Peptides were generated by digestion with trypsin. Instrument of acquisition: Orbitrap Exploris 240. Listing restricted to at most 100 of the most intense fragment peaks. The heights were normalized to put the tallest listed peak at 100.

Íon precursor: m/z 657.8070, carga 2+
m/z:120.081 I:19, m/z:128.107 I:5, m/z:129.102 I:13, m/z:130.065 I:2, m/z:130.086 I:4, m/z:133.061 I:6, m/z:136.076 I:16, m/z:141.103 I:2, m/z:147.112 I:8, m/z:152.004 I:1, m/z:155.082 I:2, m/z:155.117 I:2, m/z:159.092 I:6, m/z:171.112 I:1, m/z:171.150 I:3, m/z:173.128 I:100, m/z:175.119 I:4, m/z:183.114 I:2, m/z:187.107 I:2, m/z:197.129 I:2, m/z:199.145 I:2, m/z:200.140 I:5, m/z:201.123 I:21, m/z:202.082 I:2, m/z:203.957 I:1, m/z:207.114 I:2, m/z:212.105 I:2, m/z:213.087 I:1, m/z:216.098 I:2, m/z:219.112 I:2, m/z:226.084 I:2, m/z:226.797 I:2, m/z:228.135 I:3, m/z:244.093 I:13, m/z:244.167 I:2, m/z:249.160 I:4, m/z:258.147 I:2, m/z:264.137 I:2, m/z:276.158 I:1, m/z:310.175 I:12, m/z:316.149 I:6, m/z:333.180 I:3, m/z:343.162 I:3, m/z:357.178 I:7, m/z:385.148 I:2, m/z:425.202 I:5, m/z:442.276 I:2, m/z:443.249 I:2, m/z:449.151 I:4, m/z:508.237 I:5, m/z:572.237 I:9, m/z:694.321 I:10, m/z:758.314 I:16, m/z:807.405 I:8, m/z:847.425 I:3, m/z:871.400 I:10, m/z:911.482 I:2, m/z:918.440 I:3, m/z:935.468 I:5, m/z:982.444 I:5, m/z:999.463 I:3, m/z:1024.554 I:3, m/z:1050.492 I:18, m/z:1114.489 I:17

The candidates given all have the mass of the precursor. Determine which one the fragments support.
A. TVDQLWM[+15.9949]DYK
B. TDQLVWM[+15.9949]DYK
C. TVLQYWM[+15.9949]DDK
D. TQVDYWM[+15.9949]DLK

Pick A, TVDQLWM[+15.9949]DYK. Matches (b and y ions) = 10 for A, 5 for B, 3 for C and 2 for D.

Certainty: 0.99
Ions assigned: y1-H2O 129.102, y1-NH3 130.086, Y immonium 136.076, y1 147.112, W immonium 159.092, a2 173.128, b2-H2O 183.114, b2 201.123, internal DQ-CO 216.098, internal DQ 244.093, y2 310.175, b3 316.149, internal VDQ 343.162, internal DQL 357.178, y3 425.202, internal WM[+15.9949]D 449.151, y4-CH4SO 508.237, y4 572.237, y5-CH4SO 694.321, y5 758.314, y6-CH4SO 807.405, y6 871.400, y7 999.463, y8-CH4SO 1050.492, y8 1114.489